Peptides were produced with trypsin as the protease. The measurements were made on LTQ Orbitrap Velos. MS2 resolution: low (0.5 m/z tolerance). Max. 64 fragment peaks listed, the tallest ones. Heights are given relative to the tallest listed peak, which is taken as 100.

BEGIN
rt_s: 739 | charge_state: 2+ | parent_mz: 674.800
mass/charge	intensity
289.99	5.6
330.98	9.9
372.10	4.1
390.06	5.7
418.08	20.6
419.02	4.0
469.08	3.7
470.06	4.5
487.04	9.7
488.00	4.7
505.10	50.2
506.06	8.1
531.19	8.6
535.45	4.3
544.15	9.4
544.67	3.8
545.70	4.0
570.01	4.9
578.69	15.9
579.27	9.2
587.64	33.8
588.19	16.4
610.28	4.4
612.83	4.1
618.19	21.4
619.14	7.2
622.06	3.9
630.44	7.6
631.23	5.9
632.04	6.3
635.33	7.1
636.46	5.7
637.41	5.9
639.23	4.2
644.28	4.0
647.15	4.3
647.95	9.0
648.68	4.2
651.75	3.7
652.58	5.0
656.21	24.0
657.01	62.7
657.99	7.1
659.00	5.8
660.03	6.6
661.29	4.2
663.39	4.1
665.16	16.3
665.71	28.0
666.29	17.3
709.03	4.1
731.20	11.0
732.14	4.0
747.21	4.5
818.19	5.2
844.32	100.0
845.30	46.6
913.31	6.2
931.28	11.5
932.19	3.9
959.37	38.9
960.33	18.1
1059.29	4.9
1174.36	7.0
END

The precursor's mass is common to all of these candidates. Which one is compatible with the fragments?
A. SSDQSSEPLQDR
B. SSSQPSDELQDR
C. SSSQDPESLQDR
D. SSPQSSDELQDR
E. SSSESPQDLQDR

(C)
Ion types: b and y; matched: 11 for A, 14 for B, 17 for C, 11 for D and 10 for E.

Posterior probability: 99%
Peaks accounted for: 289.99 y_2, 372.10 b_4-H2O, 390.06 b_4, 418.08 y_3, 419.02 y_3 isotope, 487.04 b_5-H2O, 505.10 b_5, 506.06 b_5 isotope, 531.19 y_4, 544.15 y_9++, 578.69 y_10-H2O++, 587.64 y_10++, 618.19 y_5, 619.14 y_5 isotope, 665.71 precursor-H2O++, 731.20 b_7, 732.14 b_7 isotope, 747.21 y_6, 818.19 b_8, 844.32 y_7, 845.30 y_7 isotope, 913.31 b_9-H2O, 931.28 b_9, 932.19 b_9 isotope, 959.37 y_8, 960.33 y_8 isotope, 1059.29 b_10